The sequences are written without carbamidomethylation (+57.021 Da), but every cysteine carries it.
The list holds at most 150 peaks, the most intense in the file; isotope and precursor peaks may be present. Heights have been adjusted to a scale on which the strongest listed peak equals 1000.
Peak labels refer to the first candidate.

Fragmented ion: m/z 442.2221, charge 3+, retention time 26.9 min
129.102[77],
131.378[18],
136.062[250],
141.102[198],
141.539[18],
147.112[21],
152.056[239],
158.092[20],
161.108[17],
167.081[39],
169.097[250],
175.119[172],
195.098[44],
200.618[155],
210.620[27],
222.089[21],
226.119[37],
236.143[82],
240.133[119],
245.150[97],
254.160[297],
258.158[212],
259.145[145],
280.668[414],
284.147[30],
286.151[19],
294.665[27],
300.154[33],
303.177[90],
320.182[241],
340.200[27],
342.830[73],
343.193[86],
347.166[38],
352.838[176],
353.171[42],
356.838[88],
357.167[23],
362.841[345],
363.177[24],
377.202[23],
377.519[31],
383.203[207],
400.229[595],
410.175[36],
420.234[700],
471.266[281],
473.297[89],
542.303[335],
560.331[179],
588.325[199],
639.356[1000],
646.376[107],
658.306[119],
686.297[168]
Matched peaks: 175.119 y(1) +R, 303.177 y(3) +GA, 400.229 y(4) +P, 200.618 y(4)++, 471.266 y(5) +A, 542.303 y(6) +A, 639.356 y(7) +P, 320.182 y(7)++, 254.160 b(2) +RP, 686.297 b(6), 158.092 y(1)-NH3, 286.151 y(3)-NH3, 383.203 y(4)-NH3, 420.234 b(4)-H3PO4, 210.620 b(4)-H3PO4++, 259.145 b(5)-H3PO4++, 588.325 b(6)-H3PO4, 294.665 b(6)-H3PO4++, 343.193 b(7)-H3PO4++, 658.306 a(6), 141.102 int(PA-CO), 169.097 int(PA), 226.119 int(APG), 240.133 int(APA)
Candidates, best first:
1. RPPS(ph)PAPAAPGAR (prob. 0.99)
Modifications: phosphorylation on S4
Formula: C54H90N19O18P
Precursor mass error: -0.3 ppm
Matched intensity: 65%
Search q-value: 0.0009
Protein's organism: Homo sapiens
Termini: one end was not made by the enzyme
Stretches of unproven order: R1-P2, P3-A6, G11-A12

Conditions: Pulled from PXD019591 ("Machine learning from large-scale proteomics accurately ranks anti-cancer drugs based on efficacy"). Sample organism: Homo sapiens. Experimental condition: material: cancer cell line. For digestion, trypsin was used. The mass spectrometer was Q Exactive Plus.